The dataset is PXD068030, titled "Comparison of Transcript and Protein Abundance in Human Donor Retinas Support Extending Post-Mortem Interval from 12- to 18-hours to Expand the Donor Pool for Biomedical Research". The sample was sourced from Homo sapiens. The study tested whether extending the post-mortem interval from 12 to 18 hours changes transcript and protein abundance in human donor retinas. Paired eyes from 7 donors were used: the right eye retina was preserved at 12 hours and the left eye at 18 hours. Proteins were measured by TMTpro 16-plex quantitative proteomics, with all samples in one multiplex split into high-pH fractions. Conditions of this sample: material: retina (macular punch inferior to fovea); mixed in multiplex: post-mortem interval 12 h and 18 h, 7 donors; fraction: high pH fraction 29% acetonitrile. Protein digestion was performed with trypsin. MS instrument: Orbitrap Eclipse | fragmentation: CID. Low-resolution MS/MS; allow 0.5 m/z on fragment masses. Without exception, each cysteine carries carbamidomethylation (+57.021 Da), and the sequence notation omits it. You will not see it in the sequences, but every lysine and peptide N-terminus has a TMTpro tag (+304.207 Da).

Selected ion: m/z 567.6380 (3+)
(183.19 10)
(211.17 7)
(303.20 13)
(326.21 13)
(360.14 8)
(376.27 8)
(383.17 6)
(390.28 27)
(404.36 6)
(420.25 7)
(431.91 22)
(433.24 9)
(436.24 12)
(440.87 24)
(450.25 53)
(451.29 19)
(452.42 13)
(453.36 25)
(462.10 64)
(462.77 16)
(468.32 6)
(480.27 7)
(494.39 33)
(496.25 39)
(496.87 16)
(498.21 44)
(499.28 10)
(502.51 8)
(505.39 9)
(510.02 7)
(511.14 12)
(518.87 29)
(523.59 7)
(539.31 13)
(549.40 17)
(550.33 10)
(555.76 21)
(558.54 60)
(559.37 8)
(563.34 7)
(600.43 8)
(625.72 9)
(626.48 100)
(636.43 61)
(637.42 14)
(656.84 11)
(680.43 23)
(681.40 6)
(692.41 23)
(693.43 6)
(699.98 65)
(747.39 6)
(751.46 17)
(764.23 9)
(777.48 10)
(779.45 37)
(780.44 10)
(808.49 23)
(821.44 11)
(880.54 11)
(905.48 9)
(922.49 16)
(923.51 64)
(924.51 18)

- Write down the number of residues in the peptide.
  The peptide has 11 residues.

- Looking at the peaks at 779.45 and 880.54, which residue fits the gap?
  Observed difference: 101.09. Matching residue: threonine (T). Residue mass: 101.05.

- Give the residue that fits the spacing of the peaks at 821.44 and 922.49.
  With a residue mass of 101.05, threonine (T) matches the gap of 101.05.

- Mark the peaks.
  303.20  y2
450.25  y3
563.34  y4
692.41  y5
821.44  y6
922.49  y7
462.10  y7^2
511.14  y8^2
436.24  b1
680.43  b3
779.45  b4
880.54  b5
440.87  b5^2
626.48  b8^2
699.98  b9^2
764.23  b10^2
433.24  y3-17
431.91  b5-18^2
496.25  b6-18^2
505.39  b6^2 or a2
451.29  y3 isotope
681.40  b3 isotope
693.43  y5 isotope
780.44  b4 isotope

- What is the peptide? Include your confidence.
  MPFVTEELFQR (high)

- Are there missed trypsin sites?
  No missed sites.

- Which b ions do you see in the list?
  b1, b3, b4, b5, b8, b9 and b10.